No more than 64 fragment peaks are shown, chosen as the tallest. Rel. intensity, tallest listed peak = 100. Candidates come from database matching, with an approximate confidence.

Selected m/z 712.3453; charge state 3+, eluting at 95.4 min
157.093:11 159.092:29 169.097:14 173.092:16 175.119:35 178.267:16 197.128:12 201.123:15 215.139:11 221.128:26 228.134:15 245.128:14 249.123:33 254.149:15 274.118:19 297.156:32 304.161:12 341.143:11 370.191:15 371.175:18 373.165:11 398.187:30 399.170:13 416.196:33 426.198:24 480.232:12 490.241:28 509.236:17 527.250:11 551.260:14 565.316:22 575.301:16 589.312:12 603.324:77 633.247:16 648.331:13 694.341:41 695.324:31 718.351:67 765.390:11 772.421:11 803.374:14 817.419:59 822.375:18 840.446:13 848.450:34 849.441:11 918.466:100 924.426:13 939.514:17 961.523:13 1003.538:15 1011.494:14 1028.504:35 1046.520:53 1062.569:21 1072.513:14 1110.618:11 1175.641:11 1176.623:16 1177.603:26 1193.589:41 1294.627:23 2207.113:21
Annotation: 175.119 = y1 +R | 304.161 = y2 +E | 490.241 = y3 +W | 603.324 = y4 +L | 718.351 = y5 +D | 817.419 = y6 +V | 918.466 = y7 +T | 1046.520 = y8 +Q | 1193.589 = y9 +F | 416.196 = b4 | 1028.504 = y8-H2O | 803.374 = y13-NH3(2+) | 398.187 = b4-H2O | 399.170 = b4-NH3 | 924.426 = b9-H2O | 169.097 = PA internal | 197.128 = VP internal | 201.123 = TV internal | 221.128 = TF-CO internal | 249.123 = TF internal | 254.149 = GVP internal | 297.156 = PAQ internal | 426.198 = PAQE internal | 159.092 = Imm-W
Peptide: QMGVPAQETFQTVDLWER, very high
Chemical formula: C94H143N25O30S | Monoisotopic mass: 2134.0153 Da | Matched intensity: 55% | Bond coverage: 10 of 17 | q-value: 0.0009 | Protein: Transgelin (g.10536, A0A1B6FMU2) | Protein positions: 99-116 | Measured neutral mass: 2134.014 Da

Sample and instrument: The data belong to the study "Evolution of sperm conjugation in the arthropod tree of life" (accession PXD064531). The sample: organism: Cuerna striata; material: spermatostyles (pooled from several males); extract: SDS-PAGE gel slice, in-gel tryptic digest; fraction: gel slice 3. Enzymatic digestion was performed using trypsin. The peptides were measured on Orbitrap Fusion Lumos.